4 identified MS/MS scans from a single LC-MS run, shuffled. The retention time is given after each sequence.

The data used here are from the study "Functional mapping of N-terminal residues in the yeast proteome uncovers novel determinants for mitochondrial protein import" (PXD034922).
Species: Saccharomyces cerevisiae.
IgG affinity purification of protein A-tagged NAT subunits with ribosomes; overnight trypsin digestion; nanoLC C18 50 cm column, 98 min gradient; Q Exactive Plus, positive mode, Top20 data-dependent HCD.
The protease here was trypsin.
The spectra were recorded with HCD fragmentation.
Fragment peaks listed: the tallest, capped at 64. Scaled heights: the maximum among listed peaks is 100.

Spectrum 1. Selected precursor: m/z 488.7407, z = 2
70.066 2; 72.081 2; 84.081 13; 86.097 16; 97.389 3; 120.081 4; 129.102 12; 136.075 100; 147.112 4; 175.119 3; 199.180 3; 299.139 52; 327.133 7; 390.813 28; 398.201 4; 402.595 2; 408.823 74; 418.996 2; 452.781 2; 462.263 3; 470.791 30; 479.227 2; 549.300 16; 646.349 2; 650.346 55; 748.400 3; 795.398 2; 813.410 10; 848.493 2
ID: YYTSSLSR, 99%
Ion assignments:
70.066 2 none; 72.081 2 none; 84.081 13 none; 86.097 16 immonium L/I; 97.389 3 none; 120.081 4 none; 129.102 12 none; 136.075 100 immonium Y; 147.112 4 none; 175.119 3 y1; 199.180 3 none; 299.139 52 a2; 327.133 7 b2; 390.813 28 none; 398.201 4 y7-H2O^2; 402.595 2 none; 408.823 74 none; 418.996 2 none; 452.781 2 none; 462.263 3 y4; 470.791 30 none; 479.227 2 none; 549.300 16 y5; 646.349 2 none; 650.346 55 y6; 748.400 3 none; 795.398 2 y7-H2O; 813.410 10 y7; 848.493 2 none
Recorded at 22.5 min

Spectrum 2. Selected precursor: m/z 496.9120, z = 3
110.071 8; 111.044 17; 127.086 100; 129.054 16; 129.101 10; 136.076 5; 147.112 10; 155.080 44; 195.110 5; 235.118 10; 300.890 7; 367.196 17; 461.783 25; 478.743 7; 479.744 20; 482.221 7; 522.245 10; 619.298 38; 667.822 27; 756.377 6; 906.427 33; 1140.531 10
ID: GPPPPHPQQAN[+0.9840]GYK, 98%
Ion assignments:
110.071 8 immonium H; 111.044 17 none; 127.086 100 a2; 129.054 16 none; 129.101 10 y1-H2O; 136.076 5 immonium Y; 147.112 10 y1; 155.080 44 b2; 195.110 5 int. PP; 235.118 10 int. PH; 300.890 7 none; 367.196 17 y3; 461.783 25 none; 478.743 7 none; 479.744 20 none; 482.221 7 y4; 522.245 10 y9^2; 619.298 38 y11^2; 667.822 27 y12^2; 756.377 6 none; 906.427 33 y8; 1140.531 10 y10
Recorded at 13.6 min

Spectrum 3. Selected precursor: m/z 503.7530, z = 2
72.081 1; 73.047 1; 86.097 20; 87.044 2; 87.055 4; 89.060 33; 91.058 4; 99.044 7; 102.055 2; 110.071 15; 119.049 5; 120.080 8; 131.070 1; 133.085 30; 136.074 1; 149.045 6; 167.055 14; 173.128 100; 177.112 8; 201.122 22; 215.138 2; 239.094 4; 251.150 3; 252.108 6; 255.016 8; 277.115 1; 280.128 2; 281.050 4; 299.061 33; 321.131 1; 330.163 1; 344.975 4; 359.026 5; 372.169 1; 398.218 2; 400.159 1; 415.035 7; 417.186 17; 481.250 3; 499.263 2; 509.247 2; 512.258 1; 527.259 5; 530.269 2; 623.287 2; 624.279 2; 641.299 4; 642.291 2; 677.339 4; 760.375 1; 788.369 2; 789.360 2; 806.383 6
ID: SLEFLHNF, 99%
Ion assignments:
72.081 1 none; 73.047 1 none; 86.097 20 immonium L/I; 87.044 2 none; 87.055 4 immonium N; 89.060 33 none; 91.058 4 none; 99.044 7 none; 102.055 2 immonium E; 110.071 15 immonium H; 119.049 5 none; 120.080 8 immonium F; 131.070 1 none; 133.085 30 none; 136.074 1 none; 149.045 6 none; 167.055 14 none; 173.128 100 a2; 177.112 8 none; 201.122 22 b2; 215.138 2 none; 239.094 4 none; 251.150 3 int. LH; 252.108 6 int. HN; 255.016 8 none; 277.115 1 int. EF; 280.128 2 y2; 281.050 4 none; 299.061 33 none; 321.131 1 none; 330.163 1 b3; 344.975 4 none; 359.026 5 none; 372.169 1 none; 398.218 2 int. FLH; 400.159 1 y3-NH3; 415.035 7 none; 417.186 17 y3; 481.250 3 none; 499.263 2 none; 509.247 2 none; 512.258 1 y4-H2O; 527.259 5 int. EFLH; 530.269 2 y4; 623.287 2 none; 624.279 2 none; 641.299 4 none; 642.291 2 none; 677.339 4 y5; 760.375 1 none; 788.369 2 y6-H2O; 789.360 2 y6-NH3; 806.383 6 y6
Recorded at 60.0 min

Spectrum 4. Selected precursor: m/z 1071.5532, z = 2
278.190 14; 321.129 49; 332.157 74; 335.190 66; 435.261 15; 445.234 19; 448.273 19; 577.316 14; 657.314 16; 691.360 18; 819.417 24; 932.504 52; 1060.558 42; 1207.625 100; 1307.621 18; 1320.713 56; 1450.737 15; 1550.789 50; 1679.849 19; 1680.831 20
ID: FTTIETEIFQLQNEISTK, 99%
Ion assignments:
278.190 14 none; 321.129 49 none; 332.157 74 b3-H2O; 335.190 66 y3; 435.261 15 none; 445.234 19 none; 448.273 19 y4; 577.316 14 y5; 657.314 16 none; 691.360 18 y6; 819.417 24 y7; 932.504 52 y8; 1060.558 42 y9; 1207.625 100 y10; 1307.621 18 none; 1320.713 56 y11; 1450.737 15 none; 1550.789 50 y13; 1679.849 19 y14; 1680.831 20 none
Recorded at 78.6 min